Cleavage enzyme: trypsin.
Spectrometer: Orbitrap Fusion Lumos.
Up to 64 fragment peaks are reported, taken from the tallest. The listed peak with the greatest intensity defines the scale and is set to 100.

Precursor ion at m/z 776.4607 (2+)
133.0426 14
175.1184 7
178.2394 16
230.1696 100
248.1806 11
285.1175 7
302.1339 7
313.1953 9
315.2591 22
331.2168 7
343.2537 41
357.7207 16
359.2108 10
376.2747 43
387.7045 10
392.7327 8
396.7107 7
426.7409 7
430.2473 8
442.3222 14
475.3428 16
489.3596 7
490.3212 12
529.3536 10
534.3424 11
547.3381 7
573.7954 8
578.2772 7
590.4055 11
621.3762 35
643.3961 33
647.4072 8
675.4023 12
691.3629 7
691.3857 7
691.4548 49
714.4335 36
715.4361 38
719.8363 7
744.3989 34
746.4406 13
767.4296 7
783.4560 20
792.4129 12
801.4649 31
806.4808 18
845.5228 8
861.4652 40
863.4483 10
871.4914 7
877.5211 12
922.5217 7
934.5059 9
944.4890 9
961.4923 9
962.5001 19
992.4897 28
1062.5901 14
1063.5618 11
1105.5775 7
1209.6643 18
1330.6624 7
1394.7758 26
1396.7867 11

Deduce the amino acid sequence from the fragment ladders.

With a charge of 2+, the precursor at m/z 776.4607 amounts to 1550.907 Da as a neutral molecule.

Reading the y ions from the C-terminus, with water plus a proton (19.018) as the start:
y1 376.2747: +357.2569 = K(+229.16)
y2 489.3596: +113.0849 = L/I
y3 590.4055: +101.0459 = T
y4 691.4548: +101.0493 = T
y5 806.4808: +115.0260 = maybe D
y6 877.5211: +71.0403 = A
y8 1062.5901: +185.0690 = a gap that fits A + N, or G + Q (order open)
y9 1209.6643: +147.0742 = F
Between the last y ion and the whole peptide (MH+): 342.25 = L/I with the terminal +229.16

b ions in order from the N-terminus, measured from a proton (1.007):
b1 343.2537: +342.2464 = L/I with the terminal +229.16
b2 490.3212: +147.0675 = F
b3 547.3381: +57.0169 = G
b4 675.4023: +128.0642 = Q
b5 746.4406: +71.0383 = A
b6 861.4652: +115.0246 = maybe D
b8 1063.5618: +202.0966 = a gap that fits A + M, or T + T (order open)
Mass difference, last b ion to MH+ minus H2O: 470.34 = a gap that fits K(+229.16) + L/I (order open)

Sequence with mass gaps: [TMT6plex]-LFGQA[115.0246]TTLK[TMT6plex]. I and L are not distinguished.

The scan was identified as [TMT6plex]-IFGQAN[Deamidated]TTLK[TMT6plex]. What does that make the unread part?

The gap of 115.0246 is N[Deamidated], calculated 115.027.
Calculated mass 1550.907 Da; observed 1550.907 Da.

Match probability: 99%
Annotated peaks: {"cleaved tag": 230.1696, "a1": 315.2591, "b1": 343.2537, "y1": 376.2747, "y2": 489.3596, "b2": 490.3212, "b3": 547.3381, "y3": 590.4055, "a4": 647.4072, "b4": 675.4023, "y4": 691.4548, "b5": 746.4406, "y5": 806.4808, "b6": 861.4652, "y6": 877.5211, "y8": 1062.5901, "b8": 1063.5618, "y9": 1209.6643}